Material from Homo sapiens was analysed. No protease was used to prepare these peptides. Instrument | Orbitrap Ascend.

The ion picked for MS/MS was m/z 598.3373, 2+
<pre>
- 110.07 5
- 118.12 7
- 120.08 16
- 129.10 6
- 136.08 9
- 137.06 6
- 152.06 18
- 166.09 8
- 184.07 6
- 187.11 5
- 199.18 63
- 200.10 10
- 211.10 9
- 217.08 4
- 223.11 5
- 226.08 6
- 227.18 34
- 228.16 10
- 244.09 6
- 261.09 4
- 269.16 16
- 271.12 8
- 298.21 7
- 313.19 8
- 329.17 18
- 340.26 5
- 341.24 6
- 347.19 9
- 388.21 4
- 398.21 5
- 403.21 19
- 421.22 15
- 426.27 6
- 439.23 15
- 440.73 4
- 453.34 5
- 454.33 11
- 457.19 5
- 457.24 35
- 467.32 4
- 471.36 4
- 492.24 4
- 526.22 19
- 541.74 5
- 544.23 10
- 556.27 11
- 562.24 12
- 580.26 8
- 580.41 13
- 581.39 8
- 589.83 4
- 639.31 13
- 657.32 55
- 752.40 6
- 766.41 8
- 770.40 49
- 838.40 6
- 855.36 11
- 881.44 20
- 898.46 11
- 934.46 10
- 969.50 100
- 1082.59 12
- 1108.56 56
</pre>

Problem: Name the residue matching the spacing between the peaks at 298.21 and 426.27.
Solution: The gap amounts to 128.06; the matching residue is glutamine (Q) at residue mass 128.06.

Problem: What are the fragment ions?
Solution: 269.16 y(2) +HL, 398.21 y(3) +E, 556.27 y(5) +GT, 657.32 y(6) +T, 770.40 y(7) +I, 898.46 y(8) +Q, 969.50 y(9) +A, 1082.59 y(10) +L, 227.18 b(2) +IL, 298.21 b(3) +A, 426.27 b(4) +Q, 639.31 y(6)-18, 752.40 y(7)-18, 881.44 y(8)-17, 440.73 y(8)-18^2+, 199.18 a(2), 589.83 parent-17^2+, 200.10 int(AQ), 313.19 int(LAQ), 110.07 imm H

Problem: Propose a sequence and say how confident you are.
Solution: ILAQITGTEHL
Match confidence: secure

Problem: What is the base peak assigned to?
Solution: That's y(9) at m/z 969.50, in other words the last 9 residues (AQITGTEHL), charge 1+.

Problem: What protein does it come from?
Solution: PDZ and LIM domain protein 5 (PDLIM5, Q96HC4), residues 285 to 295.